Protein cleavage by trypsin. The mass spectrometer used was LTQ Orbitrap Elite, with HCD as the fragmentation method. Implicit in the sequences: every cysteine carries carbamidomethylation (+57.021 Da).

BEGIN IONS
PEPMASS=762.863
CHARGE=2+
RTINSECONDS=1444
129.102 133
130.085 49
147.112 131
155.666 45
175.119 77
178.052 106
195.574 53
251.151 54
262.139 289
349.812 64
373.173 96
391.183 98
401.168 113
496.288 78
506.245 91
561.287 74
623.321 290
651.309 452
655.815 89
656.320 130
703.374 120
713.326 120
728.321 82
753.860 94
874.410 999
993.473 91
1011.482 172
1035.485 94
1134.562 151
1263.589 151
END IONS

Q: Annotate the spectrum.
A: y1+ +K = 147.112; y2+ +D = 262.139; y3+ +E = 391.183; y5+ +AV = 561.287; y8+ +PSE = 874.410; y9+ +H = 1011.482; y9++ = 506.245; y12++ +GEL = 655.815; y13++ +D = 713.326; b4+ = 401.168; b6+ +LH = 651.309; b10+ = 1035.485; b11+ +V = 1134.562; b12+ +E = 1263.589; y1-H2O+ = 129.102; y1-NH3+ = 130.085; y3-H2O+ = 373.173; y9-H2O+ = 993.473; p-H2O++ = 753.860; LH internal = 251.151; y12++ isotope = 656.320

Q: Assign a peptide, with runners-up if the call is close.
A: VDGELHPSEAVEDK
Confidence: secure

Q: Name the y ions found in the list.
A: y1, y2, y3, y5, y8, y9, y12 and y13.

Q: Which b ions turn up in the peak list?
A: b4, b6, b10, b11 and b12.

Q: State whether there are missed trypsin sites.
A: No, none.